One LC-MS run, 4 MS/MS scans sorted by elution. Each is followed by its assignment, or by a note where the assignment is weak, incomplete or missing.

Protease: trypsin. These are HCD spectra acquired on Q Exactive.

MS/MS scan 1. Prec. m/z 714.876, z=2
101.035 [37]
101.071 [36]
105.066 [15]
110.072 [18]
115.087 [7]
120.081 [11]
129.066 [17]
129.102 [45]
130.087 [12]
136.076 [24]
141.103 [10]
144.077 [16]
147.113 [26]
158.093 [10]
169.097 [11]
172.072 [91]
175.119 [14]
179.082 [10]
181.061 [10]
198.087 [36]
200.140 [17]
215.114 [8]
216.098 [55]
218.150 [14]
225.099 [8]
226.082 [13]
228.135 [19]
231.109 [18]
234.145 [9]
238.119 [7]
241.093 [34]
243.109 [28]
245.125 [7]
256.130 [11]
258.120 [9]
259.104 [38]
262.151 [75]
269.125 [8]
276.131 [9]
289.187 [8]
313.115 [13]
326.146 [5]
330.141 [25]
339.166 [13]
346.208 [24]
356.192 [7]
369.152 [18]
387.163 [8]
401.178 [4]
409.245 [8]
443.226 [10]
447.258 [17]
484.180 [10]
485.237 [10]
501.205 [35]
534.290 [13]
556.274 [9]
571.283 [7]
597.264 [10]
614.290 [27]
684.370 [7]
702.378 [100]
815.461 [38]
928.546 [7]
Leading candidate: [Carbamyl]-GASQNIIPASTGAAK 85%
Modified residues: carbamylation on the N-terminus
Formula: C59H101N19O22
Calculated monoisotopic mass: 1427.7369 Da
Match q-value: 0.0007
Matched peaks: 147.113 y1, 218.150 y2, 289.187 y3, 346.208 y4, 447.258 y5, 534.290 y6, 702.378 y8, 815.461 y9, 928.546 y10, 101.035 b1, 172.072 b2, 259.104 b3, 387.163 b4, 501.205 b5, 614.290 b6, 129.102 y1-H2O, 130.087 y1-NH3, 200.140 y2-H2O, 684.370 y8-H2O, 241.093 b3-H2O, 369.152 b4-H2O, 484.180 b5-NH3, 597.264 b6-NH3, 144.077 a2, 231.109 a3, 129.066 int GA, 141.103 int PA-CO, 169.097 int PA, 198.087 int SQ-H2O, 215.114 int QN-CO, 216.098 int SQ, 228.135 int NI, 238.119 int PAS-H2O, 243.109 int QN, 256.130 int PAS, 330.141 int SQN, 356.192 int QNI, 401.178 int ASQN, 443.226 int SQNI, 485.237 int PASTGA, 101.071 imm. Q

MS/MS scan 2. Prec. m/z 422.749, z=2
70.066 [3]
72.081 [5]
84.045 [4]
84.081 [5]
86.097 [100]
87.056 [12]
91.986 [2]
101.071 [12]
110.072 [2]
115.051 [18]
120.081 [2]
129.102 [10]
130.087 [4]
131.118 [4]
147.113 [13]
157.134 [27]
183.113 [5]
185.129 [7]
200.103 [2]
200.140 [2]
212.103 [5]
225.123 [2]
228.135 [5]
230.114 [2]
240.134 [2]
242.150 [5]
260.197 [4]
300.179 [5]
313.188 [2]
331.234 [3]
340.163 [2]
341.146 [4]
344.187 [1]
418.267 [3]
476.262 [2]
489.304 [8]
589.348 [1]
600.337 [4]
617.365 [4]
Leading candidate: [Carbamyl]-ALQASALK 85%
Modified residues: carbamylation on the N-terminus
Formula: C36H65N11O12
Calculated monoisotopic mass: 843.4814 Da
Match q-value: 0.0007
Matched peaks: 147.113 y1, 260.197 y2, 331.234 y3, 418.267 y4, 489.304 y5, 617.365 y6, 115.051 b1, 228.135 b2, 129.102 y1-H2O, 130.087 y1-NH3, 600.337 y6-NH3, 300.179 y6-H2O++, 87.056 a1, 200.140 a2, 157.134 int AL-CO, 185.129 int AL, 200.103 int QA, 212.103 int ASA-H2O, 230.114 int ASA, 242.150 int LQ, 313.188 int LQA, 84.045 imm. Q-NH3, 84.081 imm. K-NH3, 86.097 imm. L/I, 101.071 imm. Q

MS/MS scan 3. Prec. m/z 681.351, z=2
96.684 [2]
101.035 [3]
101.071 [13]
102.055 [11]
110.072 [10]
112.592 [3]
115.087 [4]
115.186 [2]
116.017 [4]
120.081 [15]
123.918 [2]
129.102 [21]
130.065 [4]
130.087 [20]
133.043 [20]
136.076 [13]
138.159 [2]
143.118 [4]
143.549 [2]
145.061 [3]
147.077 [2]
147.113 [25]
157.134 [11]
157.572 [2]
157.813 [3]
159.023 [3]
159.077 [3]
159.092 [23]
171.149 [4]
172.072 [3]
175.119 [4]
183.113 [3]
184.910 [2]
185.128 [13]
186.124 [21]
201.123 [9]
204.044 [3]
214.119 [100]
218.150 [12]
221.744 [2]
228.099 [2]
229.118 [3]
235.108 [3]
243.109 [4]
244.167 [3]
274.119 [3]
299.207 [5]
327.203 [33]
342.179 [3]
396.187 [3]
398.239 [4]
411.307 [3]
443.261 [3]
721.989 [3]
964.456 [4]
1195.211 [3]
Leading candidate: [Carbamyl]-GILAADESTGSVAK 40%
Matched peaks: 147.113 y1, 218.150 y2, 964.456 y10, 101.035 b1, 214.119 b2, 327.203 b3, 398.239 b4, 129.102 y1-H2O, 130.087 y1-NH3, 201.123 y2-NH3, 443.261 y5-H2O, 186.124 a2, 299.207 a3, 145.061 int GS, 157.134 int LA-CO, 159.077 int TG, 185.128 int LA, 102.055 imm. E

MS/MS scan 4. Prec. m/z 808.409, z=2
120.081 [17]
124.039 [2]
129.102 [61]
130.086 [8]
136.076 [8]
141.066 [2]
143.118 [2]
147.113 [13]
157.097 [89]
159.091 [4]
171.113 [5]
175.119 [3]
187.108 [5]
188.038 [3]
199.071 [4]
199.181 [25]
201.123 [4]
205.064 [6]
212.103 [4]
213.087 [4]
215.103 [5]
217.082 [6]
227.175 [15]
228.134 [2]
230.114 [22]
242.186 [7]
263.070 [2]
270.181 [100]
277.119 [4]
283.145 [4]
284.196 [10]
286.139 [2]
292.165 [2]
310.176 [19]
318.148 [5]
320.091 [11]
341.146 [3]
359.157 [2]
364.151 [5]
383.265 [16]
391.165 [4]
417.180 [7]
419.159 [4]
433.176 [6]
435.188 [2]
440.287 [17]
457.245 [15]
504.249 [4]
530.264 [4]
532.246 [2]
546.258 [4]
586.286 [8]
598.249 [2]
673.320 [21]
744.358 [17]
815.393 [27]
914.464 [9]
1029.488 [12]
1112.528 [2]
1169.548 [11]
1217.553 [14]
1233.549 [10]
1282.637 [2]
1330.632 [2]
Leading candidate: [Carbamyl]-IIIGM[Oxidation]DVAASEFYK 90%
Modified residues: carbamylation on the N-terminus and oxidation on M5
Formula: C73H114N16O23S
Calculated monoisotopic mass: 1614.7963 Da
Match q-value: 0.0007
Matched peaks: 147.113 y1, 310.176 y2, 457.245 y3, 586.286 y4, 673.320 y5, 744.358 y6, 815.393 y7, 914.464 y8, 1029.488 y9, 1233.549 y11, 157.097 b1, 270.181 b2, 383.265 b3, 440.287 b4, 130.086 y1-NH3, 292.165 y2-H2O, 1112.528 y10-CH4SO, 1169.548 y11-CH4SO, 1282.637 y12-CH4SO, 129.102 a1, 242.186 a2, 143.118 int IG-CO, 171.113 int IG, 187.108 int DV-CO, 199.071 int SE-H2O, 199.181 int II-CO, 205.064 int GM[Oxidation], 212.103 int AAS-H2O, 215.103 int DV, 217.082 int SE, 227.175 int II, 230.114 int AAS, 263.070 int M[Oxidation]D, 277.119 int EF, 284.196 int IIG, 286.139 int DVA, 318.148 int IGM[Oxidation], 320.091 int GM[Oxidation]D, 359.157 int AASE, 364.151 int SEF, 419.159 int GM[Oxidation]DV, 433.176 int IGM[Oxidation]D, 435.188 int ASEF, 120.081 imm. F, 136.076 imm. Y